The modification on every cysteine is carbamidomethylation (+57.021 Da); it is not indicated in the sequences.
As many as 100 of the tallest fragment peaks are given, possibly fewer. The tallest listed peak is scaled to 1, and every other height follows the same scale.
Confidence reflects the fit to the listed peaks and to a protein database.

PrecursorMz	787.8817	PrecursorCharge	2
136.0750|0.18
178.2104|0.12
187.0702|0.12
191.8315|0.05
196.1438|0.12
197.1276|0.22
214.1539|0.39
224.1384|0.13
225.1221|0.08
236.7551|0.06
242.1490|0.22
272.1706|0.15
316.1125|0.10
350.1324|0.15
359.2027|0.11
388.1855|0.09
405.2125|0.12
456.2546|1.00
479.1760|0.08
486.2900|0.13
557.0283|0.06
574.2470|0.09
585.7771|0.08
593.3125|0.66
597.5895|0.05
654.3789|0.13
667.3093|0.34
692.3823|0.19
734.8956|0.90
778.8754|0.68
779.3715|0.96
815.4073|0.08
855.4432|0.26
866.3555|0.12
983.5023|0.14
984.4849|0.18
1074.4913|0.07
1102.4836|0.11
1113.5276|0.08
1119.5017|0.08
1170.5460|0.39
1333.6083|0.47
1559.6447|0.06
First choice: QLYGEEYVHPSPR (secure, 99%)
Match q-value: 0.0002; From protein: DNA topoisomerase 1 (topA, A0R5D9); Location: 361-373; Precursor neutral mass: 1573.749 Da; Order not shown by the fragments: Q1-L2, P12-R13
Identified fragments: 136.0750 imm. Y; 187.0702 internal-GE; 214.1539 a2; 224.1384 b2-H2O; 225.1221 b2-NH3; 242.1490 b2; 272.1706 y2; 316.1125 internal-GEE; 350.1324 internal-YGE; 359.2027 y3; 388.1855 b3-NH3; 405.2125 b3; 456.2546 y4; 479.1760 internal-YGEE; 574.2470 b5-NH3; 585.7771 y10²⁺; 593.3125 y5; 667.3093 y11²⁺; 692.3823 y6; 778.8754 p-H2O²⁺; 779.3715 p-NH3²⁺; 855.4432 y7; 866.3555 b7-NH3; 984.4849 y8; 1102.4836 b9-NH3; 1113.5276 y9; 1119.5017 b9; 1170.5460 y10; 1333.6083 y11

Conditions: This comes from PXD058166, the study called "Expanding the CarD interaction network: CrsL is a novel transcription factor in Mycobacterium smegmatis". Origin (species): Mycolicibacterium smegmatis. Sample details: material: cells; genotype: CarD-FLAG; treatment: anhydrotetracycline induction; dose: 1 ng/mL anhydrotetracycline; time: exponential phase (6 h); medium: Middlebrook 7H9 with 0.2% glycerol and 0.05% Tween 80; extract: anti-FLAG immunoprecipitation eluate. Proteins were subjected to digestion with trypsin. These are HCD spectra acquired on Orbitrap Fusion Lumos.